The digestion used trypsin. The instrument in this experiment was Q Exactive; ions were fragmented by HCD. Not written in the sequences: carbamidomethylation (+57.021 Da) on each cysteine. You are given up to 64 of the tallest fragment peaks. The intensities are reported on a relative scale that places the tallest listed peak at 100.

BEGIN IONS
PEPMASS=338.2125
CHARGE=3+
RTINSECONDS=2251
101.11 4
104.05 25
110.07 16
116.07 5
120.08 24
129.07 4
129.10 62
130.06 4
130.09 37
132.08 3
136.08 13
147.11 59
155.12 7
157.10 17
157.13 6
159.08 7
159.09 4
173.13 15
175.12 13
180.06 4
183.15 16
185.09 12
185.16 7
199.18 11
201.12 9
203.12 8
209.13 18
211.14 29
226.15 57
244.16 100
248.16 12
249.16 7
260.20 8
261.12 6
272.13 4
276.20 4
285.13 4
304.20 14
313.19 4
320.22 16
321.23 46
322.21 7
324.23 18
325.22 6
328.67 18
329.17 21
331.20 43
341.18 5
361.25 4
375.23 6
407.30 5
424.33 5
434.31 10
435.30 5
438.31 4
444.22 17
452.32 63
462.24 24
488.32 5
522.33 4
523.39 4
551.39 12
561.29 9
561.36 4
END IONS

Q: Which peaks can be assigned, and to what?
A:
- 147.11: y1
- 244.16: y2
- 331.20: y3
- 462.24: y4
- 226.15: b2
- 452.32: b4
- 551.39: b5
- 129.10: y1-H2O
- 130.09: y1-NH3
- 313.19: y3-H2O
- 157.10: y3-H2O 2+
- 444.22: y4-H2O
- 209.13: b2-NH3
- 321.23: b3-H2O
- 322.21: b3-NH3
- 434.31: b4-H2O
- 435.30: b4-NH3
- 101.11: a1
- 424.33: a4
- 523.39: a5
- 183.15: internal-PL-CO
- 185.09: internal-SP
- 211.14: internal-PL
- 324.23: internal-PLI
- 104.05: imm. M

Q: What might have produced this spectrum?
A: KPLIVMSPK
Chance of being right: 0.99
Other possibilities: none in contention